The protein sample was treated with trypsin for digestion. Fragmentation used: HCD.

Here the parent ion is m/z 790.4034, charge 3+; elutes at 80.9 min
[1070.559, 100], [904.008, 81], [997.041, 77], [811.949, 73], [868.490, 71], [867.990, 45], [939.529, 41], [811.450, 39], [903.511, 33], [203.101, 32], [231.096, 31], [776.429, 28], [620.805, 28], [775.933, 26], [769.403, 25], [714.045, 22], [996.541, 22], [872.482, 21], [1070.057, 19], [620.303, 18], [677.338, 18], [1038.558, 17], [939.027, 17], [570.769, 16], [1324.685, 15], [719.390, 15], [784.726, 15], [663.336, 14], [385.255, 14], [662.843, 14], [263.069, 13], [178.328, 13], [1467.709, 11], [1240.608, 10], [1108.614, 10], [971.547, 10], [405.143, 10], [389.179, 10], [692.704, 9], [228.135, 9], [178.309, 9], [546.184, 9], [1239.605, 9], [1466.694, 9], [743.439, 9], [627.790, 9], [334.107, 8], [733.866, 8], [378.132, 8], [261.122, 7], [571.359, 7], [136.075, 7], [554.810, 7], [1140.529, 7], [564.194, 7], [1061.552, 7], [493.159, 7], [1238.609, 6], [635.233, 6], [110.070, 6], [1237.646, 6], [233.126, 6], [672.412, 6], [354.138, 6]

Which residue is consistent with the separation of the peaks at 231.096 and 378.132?
The difference is 147.036, which corresponds to methionine (M) with oxidation, residue mass 147.035.

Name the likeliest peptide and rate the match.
{"TEM[Oxidation]DAALALLSEHVEATSVPLR": "99%"}

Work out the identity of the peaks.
[(385.26, "y3+"), (571.36, "y5+"), (672.41, "y6+"), (743.44, "y7+"), (872.48, "y8+"), (971.55, "y9+"), (1108.61, "y10+"), (554.81, "y10++"), (1237.65, "y11+"), (1324.69, "y12+"), (662.84, "y12++"), (719.39, "y13++"), (775.93, "y14++"), (811.45, "y15++"), (867.99, "y16++"), (903.51, "y17++"), (939.03, "y18++"), (996.54, "y19++"), (1070.06, "y20++"), (231.10, "b2+"), (378.13, "b3+"), (493.16, "b4+"), (564.19, "b5+"), (635.23, "b6+"), (1061.55, "y20-NH3++"), (546.18, "b5-H2O+"), (203.10, "a2+"), (784.73, "prec-NH3+++"), (334.11, "internal M[Oxidation]DA"), (354.14, "internal SEH"), (405.14, "internal M[Oxidation]DAA"), (110.07, "imm(H)"), (776.43, "y14++ isotope"), (811.95, "y15++ isotope"), (868.49, "y16++ isotope")]